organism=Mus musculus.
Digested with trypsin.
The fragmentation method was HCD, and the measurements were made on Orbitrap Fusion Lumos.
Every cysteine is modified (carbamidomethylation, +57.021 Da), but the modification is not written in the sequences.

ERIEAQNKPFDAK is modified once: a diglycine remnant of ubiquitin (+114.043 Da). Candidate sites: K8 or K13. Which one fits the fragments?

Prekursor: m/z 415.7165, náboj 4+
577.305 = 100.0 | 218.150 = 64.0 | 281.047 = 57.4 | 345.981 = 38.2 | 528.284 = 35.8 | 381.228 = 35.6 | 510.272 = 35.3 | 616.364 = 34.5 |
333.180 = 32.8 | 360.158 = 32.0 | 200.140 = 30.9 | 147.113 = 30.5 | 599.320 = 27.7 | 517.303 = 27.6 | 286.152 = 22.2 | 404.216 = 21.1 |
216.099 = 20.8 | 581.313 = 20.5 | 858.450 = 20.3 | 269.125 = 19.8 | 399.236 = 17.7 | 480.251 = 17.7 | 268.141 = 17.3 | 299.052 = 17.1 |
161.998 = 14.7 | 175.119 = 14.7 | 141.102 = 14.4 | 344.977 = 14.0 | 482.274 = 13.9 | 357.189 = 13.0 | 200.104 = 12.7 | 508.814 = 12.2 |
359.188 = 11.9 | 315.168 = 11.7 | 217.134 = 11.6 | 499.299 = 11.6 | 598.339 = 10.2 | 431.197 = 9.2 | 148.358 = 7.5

Localization to K8 is in line with y2+ at 218.150, y3+ at 333.180 and y5+ at 577.305; localization to K13 is not. The modification sits at K8, so the peptide is ERIEAQNK[GG]PFDAK.

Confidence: very high
Assignments:
y5+ 577.305
y2+ 218.150
b4+ 528.284
b3-H2O+ 381.228
b4-H2O+ 510.272
y3+ 333.180
int. PFD 360.158
y2-H2O+ 200.140
y1+ 147.113
b5+ 599.320
b2+ 286.152
b5-H2O+ 581.313
b2-NH3+ 269.125
b3+ 399.236
y4+ 480.251
b2-H2O+ 268.141
int. NK[GG] 357.189
int. AQ 200.104
y3-H2O+ 315.168
int. PFDA 431.197